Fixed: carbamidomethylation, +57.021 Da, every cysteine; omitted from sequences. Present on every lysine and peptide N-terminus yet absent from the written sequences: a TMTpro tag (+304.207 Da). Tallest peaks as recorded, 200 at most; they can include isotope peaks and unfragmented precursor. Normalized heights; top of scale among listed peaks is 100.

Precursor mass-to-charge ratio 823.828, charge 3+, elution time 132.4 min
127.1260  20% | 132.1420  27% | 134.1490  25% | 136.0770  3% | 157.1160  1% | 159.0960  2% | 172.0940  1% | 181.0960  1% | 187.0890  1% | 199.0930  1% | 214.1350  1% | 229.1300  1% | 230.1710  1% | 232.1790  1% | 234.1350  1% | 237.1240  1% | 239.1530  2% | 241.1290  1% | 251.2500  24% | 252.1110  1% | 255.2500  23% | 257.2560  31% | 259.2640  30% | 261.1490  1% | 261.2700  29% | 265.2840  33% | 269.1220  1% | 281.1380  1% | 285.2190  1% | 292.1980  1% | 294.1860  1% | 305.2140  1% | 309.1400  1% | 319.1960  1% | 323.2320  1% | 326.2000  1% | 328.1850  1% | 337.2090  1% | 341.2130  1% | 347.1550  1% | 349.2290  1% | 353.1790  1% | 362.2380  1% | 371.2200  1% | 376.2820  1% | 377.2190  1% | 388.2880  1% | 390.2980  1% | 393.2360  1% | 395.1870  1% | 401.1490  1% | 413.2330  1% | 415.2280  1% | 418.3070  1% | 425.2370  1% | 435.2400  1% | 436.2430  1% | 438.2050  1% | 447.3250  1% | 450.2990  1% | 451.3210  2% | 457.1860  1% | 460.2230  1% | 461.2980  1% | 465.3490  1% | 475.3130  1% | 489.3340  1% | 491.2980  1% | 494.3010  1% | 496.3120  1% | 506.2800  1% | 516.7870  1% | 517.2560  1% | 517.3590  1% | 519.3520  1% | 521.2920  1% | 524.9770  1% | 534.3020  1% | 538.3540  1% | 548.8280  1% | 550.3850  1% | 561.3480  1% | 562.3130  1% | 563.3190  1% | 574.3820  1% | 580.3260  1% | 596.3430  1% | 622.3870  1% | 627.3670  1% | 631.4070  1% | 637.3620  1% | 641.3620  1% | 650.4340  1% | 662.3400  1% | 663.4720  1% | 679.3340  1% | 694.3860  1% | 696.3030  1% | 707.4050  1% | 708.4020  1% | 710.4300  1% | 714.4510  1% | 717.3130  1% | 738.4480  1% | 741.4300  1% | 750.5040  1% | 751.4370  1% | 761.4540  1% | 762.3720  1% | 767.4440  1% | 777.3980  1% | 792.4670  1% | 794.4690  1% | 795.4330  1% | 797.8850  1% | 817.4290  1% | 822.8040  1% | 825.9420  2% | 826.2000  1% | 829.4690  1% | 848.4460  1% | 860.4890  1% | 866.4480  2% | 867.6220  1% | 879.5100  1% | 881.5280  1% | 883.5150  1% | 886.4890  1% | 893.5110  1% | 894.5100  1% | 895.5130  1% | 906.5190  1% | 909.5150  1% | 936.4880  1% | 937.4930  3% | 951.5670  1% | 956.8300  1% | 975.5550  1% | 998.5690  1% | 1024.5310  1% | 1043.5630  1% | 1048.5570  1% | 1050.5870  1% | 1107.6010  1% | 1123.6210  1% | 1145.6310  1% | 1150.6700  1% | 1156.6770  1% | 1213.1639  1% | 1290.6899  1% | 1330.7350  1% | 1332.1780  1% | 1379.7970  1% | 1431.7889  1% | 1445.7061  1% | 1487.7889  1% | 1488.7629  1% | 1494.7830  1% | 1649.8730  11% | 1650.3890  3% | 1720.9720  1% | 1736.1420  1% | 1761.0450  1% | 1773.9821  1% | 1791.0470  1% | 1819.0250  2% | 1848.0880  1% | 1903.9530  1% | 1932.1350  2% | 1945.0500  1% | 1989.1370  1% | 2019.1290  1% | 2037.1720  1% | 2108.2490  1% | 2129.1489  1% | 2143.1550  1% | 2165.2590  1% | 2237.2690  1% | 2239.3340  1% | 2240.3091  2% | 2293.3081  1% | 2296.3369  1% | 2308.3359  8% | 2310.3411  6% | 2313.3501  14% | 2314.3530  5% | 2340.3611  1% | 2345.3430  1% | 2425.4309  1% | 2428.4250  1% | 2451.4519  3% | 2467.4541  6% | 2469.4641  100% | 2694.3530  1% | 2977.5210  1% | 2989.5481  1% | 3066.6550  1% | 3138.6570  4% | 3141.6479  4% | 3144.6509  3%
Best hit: GLFSAITRPTAVNSVISK
ID confidence: toss-up, 60%
Runners-up: M[Oxidation]KKNMEQTVK - long shot, 15%; none of these - long shot, 25%
Neutral mass: 2468.462 Da
Fragment annotation (first sequence): 451.3210 y1, 538.3540 y2, 750.5040 y4, 951.5670 y6, 561.3480 y8++, 738.4480 y11++, 1761.0450 y14, 1848.0880 y15, 2108.2490 y17, 362.2380 b1, 475.3130 b2, 622.3870 b3, 1150.6700 b8, 710.4300 b11++, 860.4890 b14++, 1819.0250 b15, 1932.1350 b16, 2019.1290 b17, 751.4370 b12-NH3++, 447.3250 a2, 1791.0470 a15, 2469.4641 p, 305.2140 tag ion, 127.1260 reporter, 132.1420 reporter, 134.1490 reporter

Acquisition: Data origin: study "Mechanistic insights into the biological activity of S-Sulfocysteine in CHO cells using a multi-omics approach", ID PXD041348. Material from Cricetulus griseus was analysed. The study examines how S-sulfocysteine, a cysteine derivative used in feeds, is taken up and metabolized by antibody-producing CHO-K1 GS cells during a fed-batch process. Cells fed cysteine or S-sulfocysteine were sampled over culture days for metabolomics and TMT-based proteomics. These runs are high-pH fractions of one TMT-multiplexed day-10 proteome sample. The sample: run type: fraction series; strain: CHO-K1 GS; material: cells; extract: tryptic peptides, high pH reversed-phase fraction; fraction: fraction 4. The digesting enzyme was trypsin. The instrument was timsTOF Pro.